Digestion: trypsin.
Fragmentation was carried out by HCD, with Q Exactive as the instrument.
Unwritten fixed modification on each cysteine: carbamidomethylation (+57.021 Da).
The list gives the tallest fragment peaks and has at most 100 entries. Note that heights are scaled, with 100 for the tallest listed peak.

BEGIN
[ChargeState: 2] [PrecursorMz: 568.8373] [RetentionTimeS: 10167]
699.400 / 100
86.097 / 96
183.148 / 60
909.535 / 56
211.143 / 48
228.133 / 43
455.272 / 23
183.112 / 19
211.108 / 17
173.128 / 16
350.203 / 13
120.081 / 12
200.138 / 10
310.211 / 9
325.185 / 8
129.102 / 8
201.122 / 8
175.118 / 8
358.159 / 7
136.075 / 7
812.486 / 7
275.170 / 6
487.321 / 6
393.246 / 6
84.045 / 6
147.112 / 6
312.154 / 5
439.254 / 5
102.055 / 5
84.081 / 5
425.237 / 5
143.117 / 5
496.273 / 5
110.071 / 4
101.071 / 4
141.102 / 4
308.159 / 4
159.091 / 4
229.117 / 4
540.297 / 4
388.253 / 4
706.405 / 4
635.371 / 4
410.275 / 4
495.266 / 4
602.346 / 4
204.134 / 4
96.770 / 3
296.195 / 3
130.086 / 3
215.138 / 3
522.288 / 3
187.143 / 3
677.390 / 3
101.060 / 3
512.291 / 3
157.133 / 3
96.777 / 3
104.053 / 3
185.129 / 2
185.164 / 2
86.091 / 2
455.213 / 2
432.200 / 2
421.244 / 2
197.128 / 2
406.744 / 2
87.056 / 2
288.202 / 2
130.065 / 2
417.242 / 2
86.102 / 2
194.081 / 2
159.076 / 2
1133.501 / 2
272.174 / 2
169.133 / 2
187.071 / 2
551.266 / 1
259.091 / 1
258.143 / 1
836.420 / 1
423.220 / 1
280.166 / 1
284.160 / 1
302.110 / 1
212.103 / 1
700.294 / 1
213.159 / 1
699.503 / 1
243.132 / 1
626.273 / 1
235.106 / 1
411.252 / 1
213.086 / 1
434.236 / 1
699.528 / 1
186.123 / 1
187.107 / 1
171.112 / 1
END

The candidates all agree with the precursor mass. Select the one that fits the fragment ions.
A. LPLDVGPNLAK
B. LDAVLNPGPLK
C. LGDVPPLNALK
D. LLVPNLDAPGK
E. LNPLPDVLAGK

E, sequence LNPLPDVLAGK. Count of matched b and y ions: 4 for A, 3 for B, 3 for C, 3 for D and 15 for E.

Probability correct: 0.99
Fragment assignments:
699.400: y7
86.097: imm. L/I
183.148: internal-PL-28
909.535: y9
211.143: internal-PL
228.133: b2
455.272: y9^2
211.108: b2-17
350.203: y7^2
200.138: a2
325.185: b3
129.102: y1-18
812.486: y8
275.170: y3
487.321: y5
147.112: y1
312.154: internal-PDV
84.081: imm. K-17
425.237: internal-LPDV
496.273: internal-PDVLA
308.159: b3-17
388.253: y4
635.371: internal-PLPDVL
602.346: y6
204.134: y2
130.086: y1-17
522.288: internal-PLPDV
512.291: y10^2
157.133: internal-LA-28
185.129: internal-LA
185.164: internal-VL-28
421.244: b4-17
406.744: y8^2
87.056: imm. N
258.143: y3-17
423.220: internal-PLPD
212.103: internal-NP
213.159: internal-VL
213.086: internal-PD
186.123: y2-18
187.107: y2-17